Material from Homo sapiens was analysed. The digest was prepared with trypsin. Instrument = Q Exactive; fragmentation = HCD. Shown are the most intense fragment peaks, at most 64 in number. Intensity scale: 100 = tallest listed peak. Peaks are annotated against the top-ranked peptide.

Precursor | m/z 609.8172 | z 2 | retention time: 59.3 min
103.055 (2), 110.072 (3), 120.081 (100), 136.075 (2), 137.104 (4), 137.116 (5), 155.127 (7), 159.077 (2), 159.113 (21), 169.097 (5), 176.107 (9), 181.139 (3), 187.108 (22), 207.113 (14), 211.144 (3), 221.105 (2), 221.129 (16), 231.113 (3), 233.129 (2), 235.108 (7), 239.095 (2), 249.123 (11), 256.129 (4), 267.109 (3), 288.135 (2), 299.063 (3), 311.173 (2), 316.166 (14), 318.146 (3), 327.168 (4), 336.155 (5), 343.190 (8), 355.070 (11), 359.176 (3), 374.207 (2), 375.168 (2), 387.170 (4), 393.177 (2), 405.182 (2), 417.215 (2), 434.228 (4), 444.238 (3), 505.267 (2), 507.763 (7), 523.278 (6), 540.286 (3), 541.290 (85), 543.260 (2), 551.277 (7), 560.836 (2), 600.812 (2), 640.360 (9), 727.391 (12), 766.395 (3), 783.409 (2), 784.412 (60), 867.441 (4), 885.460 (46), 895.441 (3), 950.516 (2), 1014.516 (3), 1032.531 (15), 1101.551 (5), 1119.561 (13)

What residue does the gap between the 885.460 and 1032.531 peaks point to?
A gap of 147.071 fits phenylalanine (F), residue mass 147.068.

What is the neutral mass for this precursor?
1217.620 Da [(m/z − 1.00728) × 2].

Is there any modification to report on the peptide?
Yes, the following: a heavy SILAC label on K12.

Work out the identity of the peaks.
* 155.13 = y1
* 343.19 = y3
* 444.24 = y4
* 541.29 = y5
* 640.36 = y6
* 727.39 = y7
* 784.41 = y8
* 885.46 = y9
* 1032.53 = y10
* 1119.56 = y11
* 187.11 = b2
* 137.12 = y1-H2O
* 523.28 = y5-H2O
* 766.40 = y8-H2O
* 434.23 = y9-H2O(2+)
* 1014.52 = y10-H2O
* 507.76 = y10-H2O(2+)
* 1101.55 = y11-H2O
* 551.28 = y11-H2O(2+)
* 169.10 = b2-H2O
* 316.17 = b3-H2O
* 417.22 = b4-H2O
* 159.11 = a2
* 600.81 = p-H2O(2+)
* 159.08 = int(TG)
* 207.11 = int(SF-CO)
* 221.13 = int(FT-CO)
* 231.11 = int(FT-H2O)
* 235.11 = int(SF)
* 249.12 = int(FT)
* 256.13 = int(PTG)
* 318.15 = int(SFT-H2O)
* 336.16 = int(SFT)
* 387.17 = int(PTGM)
* 393.18 = int(SFTG)
* 120.08 = imm F

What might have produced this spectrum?
VSFTGSVPTGMK[+8.0142]
Confidence in the match: 99%
Competing matches: none found

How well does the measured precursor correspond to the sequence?
Against the calculated m/z of 609.8176, the error is -0.6 ppm.

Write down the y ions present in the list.
y1, y3, y4, y5, y6, y7, y8, y9, y10 and y11.

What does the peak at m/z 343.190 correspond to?
The ion observed at m/z 343.190 is y3. It represents the last 3 residues (GMK), charge 1+.

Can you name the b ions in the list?
b2.